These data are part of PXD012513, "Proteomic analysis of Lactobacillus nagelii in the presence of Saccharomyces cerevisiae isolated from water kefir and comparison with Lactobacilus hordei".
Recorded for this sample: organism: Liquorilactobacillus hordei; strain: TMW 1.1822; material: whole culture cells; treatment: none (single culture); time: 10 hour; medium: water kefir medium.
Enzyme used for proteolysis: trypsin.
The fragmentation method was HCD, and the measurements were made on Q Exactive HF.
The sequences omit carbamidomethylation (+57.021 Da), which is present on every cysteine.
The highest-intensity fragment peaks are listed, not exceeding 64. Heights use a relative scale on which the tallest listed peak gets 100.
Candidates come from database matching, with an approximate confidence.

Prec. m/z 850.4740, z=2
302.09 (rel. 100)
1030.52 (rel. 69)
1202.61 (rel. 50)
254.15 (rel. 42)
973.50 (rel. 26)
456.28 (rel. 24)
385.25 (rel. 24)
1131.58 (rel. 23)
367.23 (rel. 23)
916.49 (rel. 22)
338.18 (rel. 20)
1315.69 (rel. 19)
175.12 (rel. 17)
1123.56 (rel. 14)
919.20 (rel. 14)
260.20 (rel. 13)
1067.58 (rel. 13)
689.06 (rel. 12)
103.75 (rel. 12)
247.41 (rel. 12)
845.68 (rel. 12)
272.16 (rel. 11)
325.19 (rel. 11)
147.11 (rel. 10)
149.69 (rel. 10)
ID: IASILATGGPGM(ox)VNAALK
P(correct): 98%
Modified residues: oxidation on M12 | Precursor error: -0.2 ppm | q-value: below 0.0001 | Observed mass: 1698.933 Da | Stretches of unproven order: I1-S3, P10-A16
Labelled peaks:
302.09 (rel. 100) "unassigned"
1030.52 (rel. 69) "y11"
1202.61 (rel. 50) "y13"
254.15 (rel. 42) "b3-H2O"
973.50 (rel. 26) "y10"
456.28 (rel. 24) "unassigned"
385.25 (rel. 24) "b4"
1131.58 (rel. 23) "y12"
367.23 (rel. 23) "b4-H2O"
916.49 (rel. 22) "y9"
338.18 (rel. 20) "unassigned"
1315.69 (rel. 19) "y14"
175.12 (rel. 17) "unassigned"
1123.56 (rel. 14) "unassigned"
919.20 (rel. 14) "unassigned"
260.20 (rel. 13) "y2"
1067.58 (rel. 13) "y12-CH4SO"
689.06 (rel. 12) "unassigned"
103.75 (rel. 12) "unassigned"
247.41 (rel. 12) "unassigned"
845.68 (rel. 12) "unassigned"
272.16 (rel. 11) "b3"
325.19 (rel. 11) "unassigned"
147.11 (rel. 10) "y1"
149.69 (rel. 10) "unassigned"